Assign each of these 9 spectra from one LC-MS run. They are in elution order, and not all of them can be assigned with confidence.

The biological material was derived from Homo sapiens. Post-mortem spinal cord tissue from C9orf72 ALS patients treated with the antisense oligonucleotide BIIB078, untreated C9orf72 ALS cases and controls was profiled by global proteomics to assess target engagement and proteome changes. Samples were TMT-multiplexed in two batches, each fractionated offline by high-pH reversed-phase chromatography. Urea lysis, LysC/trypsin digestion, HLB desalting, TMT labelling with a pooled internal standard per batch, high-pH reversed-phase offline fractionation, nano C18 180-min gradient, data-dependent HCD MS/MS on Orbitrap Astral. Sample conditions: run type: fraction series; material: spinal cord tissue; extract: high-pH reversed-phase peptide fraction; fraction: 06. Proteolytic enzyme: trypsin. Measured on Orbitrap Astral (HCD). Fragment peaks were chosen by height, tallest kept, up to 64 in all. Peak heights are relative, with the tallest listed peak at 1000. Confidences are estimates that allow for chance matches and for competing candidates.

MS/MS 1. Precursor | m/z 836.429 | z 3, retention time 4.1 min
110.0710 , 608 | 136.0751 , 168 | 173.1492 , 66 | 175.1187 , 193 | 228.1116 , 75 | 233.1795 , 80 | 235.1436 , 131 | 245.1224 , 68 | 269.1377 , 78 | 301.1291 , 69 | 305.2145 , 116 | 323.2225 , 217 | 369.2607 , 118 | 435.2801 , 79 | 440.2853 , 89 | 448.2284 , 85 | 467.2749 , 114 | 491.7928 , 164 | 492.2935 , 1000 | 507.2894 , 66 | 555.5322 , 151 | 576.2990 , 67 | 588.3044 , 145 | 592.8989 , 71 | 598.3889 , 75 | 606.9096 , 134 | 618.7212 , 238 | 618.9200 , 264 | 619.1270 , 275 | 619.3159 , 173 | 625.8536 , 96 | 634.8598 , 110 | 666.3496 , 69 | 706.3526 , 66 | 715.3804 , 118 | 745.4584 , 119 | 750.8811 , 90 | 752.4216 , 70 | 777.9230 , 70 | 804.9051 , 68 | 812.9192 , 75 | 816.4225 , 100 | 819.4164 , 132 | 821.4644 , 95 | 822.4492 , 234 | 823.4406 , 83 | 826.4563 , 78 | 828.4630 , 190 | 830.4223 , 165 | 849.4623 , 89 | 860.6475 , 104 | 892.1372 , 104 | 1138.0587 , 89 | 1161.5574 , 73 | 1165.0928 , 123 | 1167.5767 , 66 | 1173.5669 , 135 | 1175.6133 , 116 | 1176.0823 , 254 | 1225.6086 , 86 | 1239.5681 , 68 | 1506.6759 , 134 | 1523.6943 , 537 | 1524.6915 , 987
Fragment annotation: 175.1187 -> y1 +R | 448.2284 -> y3 +WS | 819.4164 -> y7 | 1523.6943 -> y14 | 369.2607 -> b1^2 +[+304.2071]-K[+304.2071] | 492.2935 -> b3^2 +MD | 634.8598 -> b6^2 +PST | 245.1224 -> y2-NH3 | 1506.6759 -> y14-NH3 | 625.8536 -> b6-H2O^2 | 830.4223 -> p-NH3^3 | 305.2145 -> whole tag | 1524.6915 -> y14 M+1
Best match: [+304.2071]-K[+304.2071]MDPSTC[+57.0215]ASTGSVQWSR with an M+1 precursor
Assignment confidence: probable
Calculated mass: 2505.2601 Da
Matched intensity: 37%
Taxon: Homo sapiens

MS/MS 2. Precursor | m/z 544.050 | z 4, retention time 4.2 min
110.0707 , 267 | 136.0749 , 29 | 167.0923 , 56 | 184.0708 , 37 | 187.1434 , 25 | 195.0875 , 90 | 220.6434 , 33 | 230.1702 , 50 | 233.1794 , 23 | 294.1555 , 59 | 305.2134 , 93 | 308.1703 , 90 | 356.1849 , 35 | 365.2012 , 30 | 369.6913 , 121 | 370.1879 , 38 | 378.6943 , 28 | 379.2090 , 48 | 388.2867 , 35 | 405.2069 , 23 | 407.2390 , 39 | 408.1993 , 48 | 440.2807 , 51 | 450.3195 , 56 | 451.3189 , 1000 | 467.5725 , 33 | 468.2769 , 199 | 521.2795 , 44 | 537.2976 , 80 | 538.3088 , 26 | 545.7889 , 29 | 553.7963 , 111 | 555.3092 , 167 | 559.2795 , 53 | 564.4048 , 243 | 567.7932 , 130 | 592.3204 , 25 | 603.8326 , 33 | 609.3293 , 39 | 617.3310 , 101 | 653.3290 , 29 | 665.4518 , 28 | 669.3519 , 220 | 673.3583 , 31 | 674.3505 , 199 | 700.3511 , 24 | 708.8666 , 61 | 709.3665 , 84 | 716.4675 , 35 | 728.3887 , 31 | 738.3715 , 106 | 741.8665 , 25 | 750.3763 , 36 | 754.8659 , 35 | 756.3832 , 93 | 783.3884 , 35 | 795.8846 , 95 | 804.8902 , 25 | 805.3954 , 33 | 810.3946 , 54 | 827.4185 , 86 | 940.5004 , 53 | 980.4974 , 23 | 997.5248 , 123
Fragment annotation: 451.3189 -> y1 +K[+304.2071] | 564.4048 -> y2 +I | 665.4518 -> y3 +T | 468.2769 -> b1 +[+304.2071]-Y | 555.3092 -> b2 +S | 669.3519 -> b3 +N | 756.3832 -> b4 +S | 827.4185 -> b5 +A | 940.5004 -> b6 +L | 997.5248 -> b7 +G | 567.7932 -> b8^2 +H | 617.3310 -> b9^2 +V | 674.3505 -> b10^2 +N | 804.8902 -> b12^2 +C[+57.0215]T | 537.2976 -> b2-H2O | 738.3715 -> b4-H2O | 810.3946 -> b5-NH3 | 980.4974 -> b7-NH3 | 559.2795 -> b8-NH3^2 | 795.8846 -> b12-H2O^2 | 440.2807 -> a1 | 728.3887 -> a4 | 167.0923 -> internal GH-CO | 195.0875 -> internal GH | 294.1555 -> internal GHV | 308.1703 -> internal LGH | 379.2090 -> internal ALGH | 407.2390 -> internal LGHV | 408.1993 -> internal GHVN | 110.0707 -> immonium H | 136.0749 -> immonium Y | 305.2134 -> whole tag | 805.3954 -> b12^2 M+1
Best match: [+304.2071]-YSNSALGHVNC[+57.0215]TIK[+304.2071] with an M+1 precursor
Assignment confidence: secure
Calculated mass: 2171.1654 Da
Matched intensity: 76%
Taxon: Homo sapiens

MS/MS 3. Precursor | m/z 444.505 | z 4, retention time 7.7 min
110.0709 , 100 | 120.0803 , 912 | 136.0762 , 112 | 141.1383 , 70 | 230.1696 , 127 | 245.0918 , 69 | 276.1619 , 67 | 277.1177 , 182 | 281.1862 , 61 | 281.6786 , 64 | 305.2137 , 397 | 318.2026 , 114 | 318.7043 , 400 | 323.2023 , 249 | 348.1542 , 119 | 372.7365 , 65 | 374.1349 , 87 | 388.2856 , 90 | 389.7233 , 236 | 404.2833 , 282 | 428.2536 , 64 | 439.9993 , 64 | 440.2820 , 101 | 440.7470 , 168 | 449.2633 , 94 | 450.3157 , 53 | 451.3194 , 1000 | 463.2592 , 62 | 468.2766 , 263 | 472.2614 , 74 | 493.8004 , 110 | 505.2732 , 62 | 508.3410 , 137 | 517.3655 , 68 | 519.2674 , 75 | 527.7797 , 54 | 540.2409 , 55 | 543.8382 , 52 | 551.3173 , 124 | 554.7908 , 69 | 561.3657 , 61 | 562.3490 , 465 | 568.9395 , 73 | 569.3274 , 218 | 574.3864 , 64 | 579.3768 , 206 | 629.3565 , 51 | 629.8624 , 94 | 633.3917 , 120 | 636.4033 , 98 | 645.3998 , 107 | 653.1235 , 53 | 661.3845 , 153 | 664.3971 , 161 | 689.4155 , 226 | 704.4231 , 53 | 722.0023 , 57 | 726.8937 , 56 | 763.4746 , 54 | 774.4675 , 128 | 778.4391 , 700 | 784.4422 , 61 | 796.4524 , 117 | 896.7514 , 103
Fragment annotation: -
Best match: no peptide assigned

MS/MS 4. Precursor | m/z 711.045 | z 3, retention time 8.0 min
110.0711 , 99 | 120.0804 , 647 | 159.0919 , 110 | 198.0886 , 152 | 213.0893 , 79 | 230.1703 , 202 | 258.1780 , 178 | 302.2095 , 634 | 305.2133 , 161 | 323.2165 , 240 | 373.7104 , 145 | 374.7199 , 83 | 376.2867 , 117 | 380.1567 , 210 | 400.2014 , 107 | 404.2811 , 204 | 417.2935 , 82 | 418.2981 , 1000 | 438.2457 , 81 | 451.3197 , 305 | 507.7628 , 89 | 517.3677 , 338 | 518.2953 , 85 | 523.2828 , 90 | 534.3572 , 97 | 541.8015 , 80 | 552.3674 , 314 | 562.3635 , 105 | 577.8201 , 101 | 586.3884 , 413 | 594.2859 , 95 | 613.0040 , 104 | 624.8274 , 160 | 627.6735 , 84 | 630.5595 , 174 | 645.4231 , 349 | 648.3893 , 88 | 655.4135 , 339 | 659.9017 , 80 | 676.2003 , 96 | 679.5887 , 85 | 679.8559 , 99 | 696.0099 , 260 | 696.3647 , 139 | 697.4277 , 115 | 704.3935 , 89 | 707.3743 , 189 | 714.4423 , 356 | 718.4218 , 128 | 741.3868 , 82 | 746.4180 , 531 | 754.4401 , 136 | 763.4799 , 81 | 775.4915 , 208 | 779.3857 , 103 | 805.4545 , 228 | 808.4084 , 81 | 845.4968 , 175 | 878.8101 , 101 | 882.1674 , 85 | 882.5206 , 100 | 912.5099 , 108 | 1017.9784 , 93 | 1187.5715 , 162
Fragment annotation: 451.3197 -> y1 +K[+304.2071] | 534.3572 -> y2 +T[-18.0106] | 754.4401 -> y4 +GY | 912.5099 -> y6 +GT | 1187.5715 -> y8 +DC[+57.0215] | 594.2859 -> y8^2 | 418.2981 -> b1 +[+304.2071]-L | 586.3884 -> b3 +PA | 746.4180 -> b4 +C[+57.0215] | 718.4218 -> a4 | 305.2133 -> whole tag
Best match: [+304.2071]-LPAC[+57.0215]VVDC[+57.0215]GTGYT[-18.0106]K[+304.2071]
Assignment confidence: uncertain
Alternatives: [+304.2071]-LPAC[+57.0215]VVDC[+57.0215]GT[-18.0106]GYTK[+304.2071] (outside chance)

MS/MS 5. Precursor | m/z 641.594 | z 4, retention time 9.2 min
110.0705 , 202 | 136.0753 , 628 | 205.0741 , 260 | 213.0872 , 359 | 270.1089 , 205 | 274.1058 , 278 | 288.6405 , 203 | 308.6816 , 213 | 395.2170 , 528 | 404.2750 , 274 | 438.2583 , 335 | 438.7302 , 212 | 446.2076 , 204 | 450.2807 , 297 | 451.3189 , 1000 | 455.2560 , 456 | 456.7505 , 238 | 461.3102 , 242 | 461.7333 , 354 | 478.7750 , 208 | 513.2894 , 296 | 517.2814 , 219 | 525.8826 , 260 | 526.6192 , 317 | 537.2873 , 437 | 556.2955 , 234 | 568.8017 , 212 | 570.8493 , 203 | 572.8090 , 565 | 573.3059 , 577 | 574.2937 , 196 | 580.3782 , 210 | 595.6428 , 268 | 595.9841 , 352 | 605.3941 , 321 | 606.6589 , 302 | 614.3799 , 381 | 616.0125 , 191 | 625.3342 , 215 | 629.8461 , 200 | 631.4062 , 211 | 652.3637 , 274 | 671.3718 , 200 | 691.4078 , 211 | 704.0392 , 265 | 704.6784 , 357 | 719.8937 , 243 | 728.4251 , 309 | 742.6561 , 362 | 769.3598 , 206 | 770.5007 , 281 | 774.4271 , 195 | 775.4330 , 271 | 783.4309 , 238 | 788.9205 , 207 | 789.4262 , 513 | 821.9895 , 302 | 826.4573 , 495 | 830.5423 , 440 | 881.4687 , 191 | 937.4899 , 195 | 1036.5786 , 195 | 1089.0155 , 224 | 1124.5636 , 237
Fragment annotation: 451.3189 -> y1 +K[+304.2071] | 614.3799 -> y2 +Y | 728.4251 -> y3 +N | 652.3637 -> b3 +[+304.2071]-AFE | 789.4262 -> b4 +H | 395.2170 -> b4^2 | 537.2873 -> b7^2 +LGN | 572.8090 -> b8^2 +A | 455.2560 -> y5-NH3^2 | 671.3718 -> b10-NH3^2 | 110.0705 -> immonium H | 136.0753 -> immonium Y | 573.3059 -> b8^2 M+1
Best match: [+304.2071]-AFEHLGNALTYDPTNYK[+304.2071] with an M+1 precursor
Assignment confidence: probable
Calculated mass: 2561.3411 Da
Matched intensity: 31%
Taxon: Homo sapiens

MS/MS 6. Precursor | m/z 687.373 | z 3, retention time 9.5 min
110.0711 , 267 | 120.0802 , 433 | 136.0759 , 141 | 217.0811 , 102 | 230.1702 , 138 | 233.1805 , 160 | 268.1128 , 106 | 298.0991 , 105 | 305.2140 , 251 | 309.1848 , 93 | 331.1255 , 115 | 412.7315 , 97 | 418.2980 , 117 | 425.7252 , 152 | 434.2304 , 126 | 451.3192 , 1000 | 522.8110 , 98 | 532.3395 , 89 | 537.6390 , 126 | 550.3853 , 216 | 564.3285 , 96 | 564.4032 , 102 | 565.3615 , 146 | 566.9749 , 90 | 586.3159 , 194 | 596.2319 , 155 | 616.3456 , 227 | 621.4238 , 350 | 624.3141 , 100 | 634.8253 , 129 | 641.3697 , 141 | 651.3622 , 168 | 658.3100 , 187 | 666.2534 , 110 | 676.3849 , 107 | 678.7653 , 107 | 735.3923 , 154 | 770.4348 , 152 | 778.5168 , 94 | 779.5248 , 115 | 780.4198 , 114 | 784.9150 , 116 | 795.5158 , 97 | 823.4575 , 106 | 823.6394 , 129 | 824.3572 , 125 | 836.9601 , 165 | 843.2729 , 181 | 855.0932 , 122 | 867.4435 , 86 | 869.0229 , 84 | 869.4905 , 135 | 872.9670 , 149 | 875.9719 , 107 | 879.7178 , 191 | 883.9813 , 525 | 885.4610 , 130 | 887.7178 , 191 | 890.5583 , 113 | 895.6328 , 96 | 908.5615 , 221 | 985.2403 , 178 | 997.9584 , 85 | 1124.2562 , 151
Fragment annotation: 451.3192 -> y1 +K[+304.2071] | 564.4032 -> y2 +L | 621.4238 -> y3 +G | 564.3285 -> b3 +[+304.2071]-TSA | 651.3622 -> b4 +S | 885.4610 -> b6 +FS | 780.4198 -> b5-H2O | 867.4435 -> b6-H2O | 331.1255 -> internal SEN | 120.0802 -> immonium F | 136.0759 -> immonium Y | 305.2140 -> whole tag
Best match: [+304.2071]-TSASFSENFYGLK[+304.2071] with an M+1 precursor
Assignment confidence: secure
Calculated mass: 2058.0919 Da
Matched intensity: 29%
Taxon: Homo sapiens

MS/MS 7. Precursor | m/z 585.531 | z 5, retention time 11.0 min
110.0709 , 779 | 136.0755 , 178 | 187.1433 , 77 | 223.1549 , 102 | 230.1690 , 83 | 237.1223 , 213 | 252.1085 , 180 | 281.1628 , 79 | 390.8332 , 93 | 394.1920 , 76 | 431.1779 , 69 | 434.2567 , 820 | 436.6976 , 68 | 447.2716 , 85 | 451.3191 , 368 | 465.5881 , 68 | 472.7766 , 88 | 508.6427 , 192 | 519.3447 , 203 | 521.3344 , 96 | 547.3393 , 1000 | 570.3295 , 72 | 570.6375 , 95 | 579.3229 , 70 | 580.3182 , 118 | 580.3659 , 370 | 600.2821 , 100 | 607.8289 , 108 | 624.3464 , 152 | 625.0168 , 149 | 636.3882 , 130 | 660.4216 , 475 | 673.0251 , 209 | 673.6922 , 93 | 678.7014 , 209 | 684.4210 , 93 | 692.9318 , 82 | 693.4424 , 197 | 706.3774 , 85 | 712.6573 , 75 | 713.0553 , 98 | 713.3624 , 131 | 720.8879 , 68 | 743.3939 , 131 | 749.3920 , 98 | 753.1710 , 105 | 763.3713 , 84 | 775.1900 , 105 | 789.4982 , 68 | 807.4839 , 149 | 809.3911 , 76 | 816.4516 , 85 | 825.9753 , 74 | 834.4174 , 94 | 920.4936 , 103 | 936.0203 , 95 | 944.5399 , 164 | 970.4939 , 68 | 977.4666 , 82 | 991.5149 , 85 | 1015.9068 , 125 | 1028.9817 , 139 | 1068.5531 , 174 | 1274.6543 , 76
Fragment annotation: 451.3191 -> y1 +K[+304.2071] | 580.3659 -> y2 +E | 693.4424 -> y3 +L | 807.4839 -> y4 +N | 944.5399 -> y5 +H | 472.7766 -> y5^2 | 636.3882 -> y8^2 +LTL | 692.9318 -> y9^2 +I | 825.9753 -> y11^2 +EH | 936.0203 -> y13^2 +GY | 624.3464 -> y13^3 | 678.7014 -> y14^3 +Y | 434.2567 -> b1 +[+304.2071]-E | 547.3393 -> b2 +I | 660.4216 -> b3 +L | 684.4210 -> y9-NH3^2 | 519.3447 -> a2 | 252.1085 -> internal HN | 110.0709 -> immonium H | 136.0755 -> immonium Y
Best match: [+304.2071]-EILQTYGYEHILTLHNLEK[+304.2071] with an M+1 precursor
Assignment confidence: secure
Calculated mass: 2921.6148 Da
Matched intensity: 57%
Taxon: Homo sapiens

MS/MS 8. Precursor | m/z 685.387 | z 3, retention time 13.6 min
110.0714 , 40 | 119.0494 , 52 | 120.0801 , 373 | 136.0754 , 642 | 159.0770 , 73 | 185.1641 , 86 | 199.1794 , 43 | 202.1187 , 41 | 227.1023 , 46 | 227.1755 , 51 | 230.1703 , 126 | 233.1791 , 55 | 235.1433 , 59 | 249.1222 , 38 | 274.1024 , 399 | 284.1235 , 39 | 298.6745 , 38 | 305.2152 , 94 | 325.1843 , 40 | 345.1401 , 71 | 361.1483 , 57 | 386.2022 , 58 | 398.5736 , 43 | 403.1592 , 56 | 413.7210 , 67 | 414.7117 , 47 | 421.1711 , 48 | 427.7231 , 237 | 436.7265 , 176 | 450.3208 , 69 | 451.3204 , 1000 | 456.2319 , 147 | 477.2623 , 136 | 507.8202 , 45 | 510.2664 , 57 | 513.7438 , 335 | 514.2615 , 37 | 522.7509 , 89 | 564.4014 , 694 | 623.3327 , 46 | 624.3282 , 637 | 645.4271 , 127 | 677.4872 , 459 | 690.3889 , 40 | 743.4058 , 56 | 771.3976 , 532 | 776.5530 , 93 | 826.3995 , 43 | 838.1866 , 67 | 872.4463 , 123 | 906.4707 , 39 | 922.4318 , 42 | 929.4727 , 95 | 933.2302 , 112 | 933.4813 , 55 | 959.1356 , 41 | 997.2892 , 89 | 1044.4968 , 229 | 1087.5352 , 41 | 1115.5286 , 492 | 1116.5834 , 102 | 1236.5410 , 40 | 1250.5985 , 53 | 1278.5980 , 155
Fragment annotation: 451.3204 -> y1 +K[+304.2071] | 564.4014 -> y2 +L | 677.4872 -> y3 +I | 776.5530 -> y4 +V | 477.2623 -> b2 +[+304.2071]-GD | 624.3282 -> b3 +F | 771.3976 -> b4 +F | 872.4463 -> b5 +T | 929.4727 -> b6 +G | 1044.4968 -> b7 +D | 1115.5286 -> b8 +A | 1278.5980 -> b9 +Y | 743.4058 -> a4 | 1087.5352 -> a8 | 1250.5985 -> a9 | 159.0770 -> internal TG | 199.1794 -> internal IL-CO | 227.1755 -> internal IL | 249.1222 -> internal FT | 274.1024 -> internal TGD | 345.1401 -> internal TGDA | 421.1711 -> internal FTGD | 120.0801 -> immonium F | 136.0754 -> immonium Y | 305.2152 -> whole tag
Best match: [+304.2071]-GDFFTGDAYVILK[+304.2071]
Assignment confidence: secure
Calculated mass: 2053.1381 Da
Matched intensity: 69%

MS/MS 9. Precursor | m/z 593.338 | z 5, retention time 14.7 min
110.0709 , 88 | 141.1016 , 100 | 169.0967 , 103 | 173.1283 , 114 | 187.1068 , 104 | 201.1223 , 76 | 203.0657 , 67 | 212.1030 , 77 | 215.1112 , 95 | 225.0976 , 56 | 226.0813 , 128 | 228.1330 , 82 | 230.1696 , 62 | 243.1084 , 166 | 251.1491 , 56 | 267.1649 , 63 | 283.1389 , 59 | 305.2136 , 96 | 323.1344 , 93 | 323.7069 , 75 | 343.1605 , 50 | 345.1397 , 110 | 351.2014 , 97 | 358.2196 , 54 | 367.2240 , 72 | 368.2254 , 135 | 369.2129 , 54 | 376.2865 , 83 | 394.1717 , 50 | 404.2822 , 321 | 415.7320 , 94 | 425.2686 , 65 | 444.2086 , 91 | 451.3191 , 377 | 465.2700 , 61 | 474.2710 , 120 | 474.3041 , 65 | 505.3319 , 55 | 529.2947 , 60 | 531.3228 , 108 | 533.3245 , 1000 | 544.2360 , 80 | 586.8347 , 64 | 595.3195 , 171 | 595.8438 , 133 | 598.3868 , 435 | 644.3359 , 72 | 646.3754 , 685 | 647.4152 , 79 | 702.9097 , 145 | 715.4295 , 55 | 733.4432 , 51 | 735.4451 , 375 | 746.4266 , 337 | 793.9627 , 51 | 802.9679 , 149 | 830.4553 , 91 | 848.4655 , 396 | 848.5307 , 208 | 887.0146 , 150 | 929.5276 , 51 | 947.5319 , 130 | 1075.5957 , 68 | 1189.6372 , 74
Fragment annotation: 451.3191 -> y1 +K[+304.2071] | 598.3868 -> y2 +F | 735.4451 -> y3 +H | 368.2254 -> y3^2 | 848.5307 -> y4 +L | 474.3041 -> y5^2 +V | 531.3228 -> y6^2 +N | 595.8438 -> y7^2 +E | 646.3754 -> y8^2 +T | 702.9097 -> y9^2 +I | 746.4266 -> y10^2 +S | 802.9679 -> y11^2 +I | 887.0146 -> y13^2 +PA | 404.2822 -> b1 +[+304.2071]-V | 533.3245 -> b2 +E | 733.4432 -> b4 +LS | 848.4655 -> b5 +D | 947.5319 -> b6 +V | 1075.5957 -> b7 +Q | 1189.6372 -> b8 +N | 586.8347 -> y7-H2O^2 | 793.9627 -> y11-H2O^2 | 715.4295 -> b4-H2O | 830.4553 -> b5-H2O | 929.5276 -> b6-H2O | 376.2865 -> a1 | 505.3319 -> a2 | 141.1016 -> internal PA-CO | 169.0967 -> internal PA | 173.1283 -> internal LS-CO | 201.1223 -> internal LS | 203.0657 -> internal SD | 212.1030 -> internal NP | 215.1112 -> internal QN-CO | 228.1330 -> internal VQ | 243.1084 -> internal QN | 251.1491 -> internal LH | 283.1389 -> internal NPA | 343.1605 -> internal DVQ | 345.1397 -> internal TEN | 369.2129 -> internal PAIS | 444.2086 -> internal TENV | 110.0709 -> immonium H | 305.2136 -> whole tag
Best match: [+304.2071]-VELSDVQNPAISITENVLHFK[+304.2071] with an M+1 precursor
Assignment confidence: secure
Calculated mass: 2960.6468 Da
Matched intensity: 81%
Taxon: Homo sapiens